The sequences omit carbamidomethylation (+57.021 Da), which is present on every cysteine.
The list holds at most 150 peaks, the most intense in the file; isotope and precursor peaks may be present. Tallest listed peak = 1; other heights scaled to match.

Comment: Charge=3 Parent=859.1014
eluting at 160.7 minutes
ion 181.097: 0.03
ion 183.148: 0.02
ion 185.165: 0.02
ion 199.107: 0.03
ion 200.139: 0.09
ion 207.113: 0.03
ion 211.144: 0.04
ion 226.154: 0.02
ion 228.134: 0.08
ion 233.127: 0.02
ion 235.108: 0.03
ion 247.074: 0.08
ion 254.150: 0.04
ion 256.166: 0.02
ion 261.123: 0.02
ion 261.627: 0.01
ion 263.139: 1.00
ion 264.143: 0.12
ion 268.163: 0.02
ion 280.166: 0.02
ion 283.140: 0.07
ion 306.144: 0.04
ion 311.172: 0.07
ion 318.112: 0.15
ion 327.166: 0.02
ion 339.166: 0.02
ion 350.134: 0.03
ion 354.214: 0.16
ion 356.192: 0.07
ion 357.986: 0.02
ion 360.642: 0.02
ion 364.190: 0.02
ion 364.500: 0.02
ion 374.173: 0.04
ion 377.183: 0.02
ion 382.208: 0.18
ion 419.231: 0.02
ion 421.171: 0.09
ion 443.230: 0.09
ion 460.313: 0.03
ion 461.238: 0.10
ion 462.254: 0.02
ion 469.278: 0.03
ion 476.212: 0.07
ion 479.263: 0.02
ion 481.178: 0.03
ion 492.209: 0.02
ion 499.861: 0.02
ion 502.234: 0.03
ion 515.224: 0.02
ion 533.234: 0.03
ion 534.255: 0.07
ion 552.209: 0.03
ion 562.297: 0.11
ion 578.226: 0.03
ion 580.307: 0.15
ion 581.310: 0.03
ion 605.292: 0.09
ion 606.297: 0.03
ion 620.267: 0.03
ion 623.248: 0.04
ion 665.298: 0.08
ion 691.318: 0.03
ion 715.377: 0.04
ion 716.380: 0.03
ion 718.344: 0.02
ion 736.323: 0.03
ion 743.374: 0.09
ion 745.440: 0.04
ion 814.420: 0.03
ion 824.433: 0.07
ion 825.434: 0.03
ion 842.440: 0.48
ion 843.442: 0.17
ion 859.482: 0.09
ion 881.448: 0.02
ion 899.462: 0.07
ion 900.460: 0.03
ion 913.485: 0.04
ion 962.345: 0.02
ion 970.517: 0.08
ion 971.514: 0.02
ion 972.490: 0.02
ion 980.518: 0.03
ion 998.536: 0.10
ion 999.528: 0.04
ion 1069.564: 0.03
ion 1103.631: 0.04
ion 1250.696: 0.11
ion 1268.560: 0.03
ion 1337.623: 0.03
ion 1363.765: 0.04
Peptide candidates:
* MDAYALAPYSGAGPLVGVPGVGAPTPF 0.90
Modifications: none | Monoisotopic mass: 2574.2828 Da | Precursor mass error: -0.2 ppm | Backbone bonds with an ion: 12 of 26 | Protein match: Protein FAM83H (Fam83h, Q148V8) | Location: 294-320 | Organism: Mus musculus | Precursor neutral mass: 2574.282 Da | Stretches of unproven order: M1-D2, P8-G13, P14-V16, G17-V18, P19-A23, P26-F27
Matched peaks: 181.097 -> internal-PT-H2O, 183.148 -> internal-PL-CO, 199.107 -> internal-PT, 207.113 -> internal-AY-CO, 211.144 -> internal-PL, 228.134 -> internal-VGA, 233.127 -> internal-PY-CO, 235.108 -> internal-AY, 247.074 -> b2, 254.150 -> internal-GVP, 256.166 -> internal-ALA, 261.123 -> internal-PY, 263.139 -> y2, 264.143 -> y2 isotope, 268.163 -> internal-GPL, 283.140 -> internal-GAGP, 306.144 -> internal-AYA, 311.172 -> internal-GVPG, 318.112 -> b3, 327.166 -> internal-GAPT, 350.134 -> internal-DAY, 364.190 -> y3, 382.208 -> internal-PGVGA, 419.231 -> internal-AYAL, 421.171 -> internal-DAYA, 443.230 -> y4-H2O, 461.238 -> y4, 476.212 -> internal-PYSGA, 479.263 -> internal-PGVGAP, 481.178 -> b4, 533.234 -> internal-PYSGAG, 552.209 -> b5, 665.298 -> b6, 736.323 -> b7, 824.433 -> y9-H2O, 825.434 -> y9-H2O isotope, 842.440 -> y9, 843.442 -> y9 isotope, 980.518 -> y11-H2O, 998.536 -> y11, 1268.560 -> b13

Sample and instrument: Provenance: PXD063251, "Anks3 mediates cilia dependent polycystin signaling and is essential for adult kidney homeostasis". Sample origin: Mus musculus. Experimental condition: strain: Pkd1 flox/flox; Pax8rtTA; TetOCre; material: primary kidney cell culture; extract: anti-Anks3 immunoprecipitate, 75 kDa gel band. For digestion, trypsin was used. Mass spectrometer used: Q Exactive Plus.